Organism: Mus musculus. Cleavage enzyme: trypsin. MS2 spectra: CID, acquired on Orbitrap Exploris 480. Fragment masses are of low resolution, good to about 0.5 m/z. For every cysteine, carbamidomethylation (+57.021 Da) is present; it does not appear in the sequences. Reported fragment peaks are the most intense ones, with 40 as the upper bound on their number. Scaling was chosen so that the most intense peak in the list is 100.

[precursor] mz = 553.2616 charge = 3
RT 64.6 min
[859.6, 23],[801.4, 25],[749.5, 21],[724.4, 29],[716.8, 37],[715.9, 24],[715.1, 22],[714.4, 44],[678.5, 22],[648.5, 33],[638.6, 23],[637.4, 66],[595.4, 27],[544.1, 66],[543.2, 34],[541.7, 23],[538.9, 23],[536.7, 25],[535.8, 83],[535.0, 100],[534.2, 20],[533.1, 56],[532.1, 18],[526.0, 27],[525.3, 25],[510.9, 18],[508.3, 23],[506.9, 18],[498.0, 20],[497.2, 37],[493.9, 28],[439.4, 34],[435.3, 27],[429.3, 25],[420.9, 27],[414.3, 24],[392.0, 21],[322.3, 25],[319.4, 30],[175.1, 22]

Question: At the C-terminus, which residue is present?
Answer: R, arginine.

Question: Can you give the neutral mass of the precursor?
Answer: 1656.763 Da, calculated as (m/z − 1.00728) × 3.

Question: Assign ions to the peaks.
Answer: 175.1 y1 +R | 322.3 y2 +F | 435.3 y3 +L | 637.4 y5 +SD | 319.4 y5 2+ | 429.3 y7 2+ +GY | 493.9 y8 2+ +E | 544.1 y9 2+ +T | 801.4 b8 | 638.6 y5 M+1

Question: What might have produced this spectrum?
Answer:
* VIGEDGTEGYSDLFR: 99%